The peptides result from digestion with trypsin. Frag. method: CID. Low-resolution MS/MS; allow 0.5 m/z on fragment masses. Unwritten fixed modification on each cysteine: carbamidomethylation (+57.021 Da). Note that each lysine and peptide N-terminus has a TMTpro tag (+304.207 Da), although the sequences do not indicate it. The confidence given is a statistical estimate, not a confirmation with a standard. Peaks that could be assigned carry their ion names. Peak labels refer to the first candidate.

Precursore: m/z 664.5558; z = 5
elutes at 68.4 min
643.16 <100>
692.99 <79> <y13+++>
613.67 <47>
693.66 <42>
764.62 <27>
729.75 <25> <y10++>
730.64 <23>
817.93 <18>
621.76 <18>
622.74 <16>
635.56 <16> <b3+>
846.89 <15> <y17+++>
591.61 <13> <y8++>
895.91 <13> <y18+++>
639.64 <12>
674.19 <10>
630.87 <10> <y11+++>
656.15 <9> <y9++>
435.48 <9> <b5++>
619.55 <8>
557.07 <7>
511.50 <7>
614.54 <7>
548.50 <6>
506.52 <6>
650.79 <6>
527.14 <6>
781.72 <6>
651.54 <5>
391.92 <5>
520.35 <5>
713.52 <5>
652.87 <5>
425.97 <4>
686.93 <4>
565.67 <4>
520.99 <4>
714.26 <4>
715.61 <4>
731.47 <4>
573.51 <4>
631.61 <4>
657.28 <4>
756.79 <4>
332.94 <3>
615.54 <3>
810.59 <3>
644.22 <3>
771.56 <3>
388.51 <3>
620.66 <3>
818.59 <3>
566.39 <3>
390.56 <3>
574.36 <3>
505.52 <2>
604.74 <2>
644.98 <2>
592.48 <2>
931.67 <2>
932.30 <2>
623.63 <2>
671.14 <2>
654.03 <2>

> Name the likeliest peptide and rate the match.
TTQFSCTLGEKFEETTADGRK, 99%

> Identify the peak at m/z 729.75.
m/z 729.75 is identified as y10++, representing the last 10 residues (FEETTADGRK), charge 2+.

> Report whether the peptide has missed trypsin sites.
Missed cleavages: 2; C-terminal to K11 and R20.

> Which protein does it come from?
Fatty acid-binding protein 5 (FABP5, Q01469), residues 62 to 82.

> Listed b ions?
b3 and b5.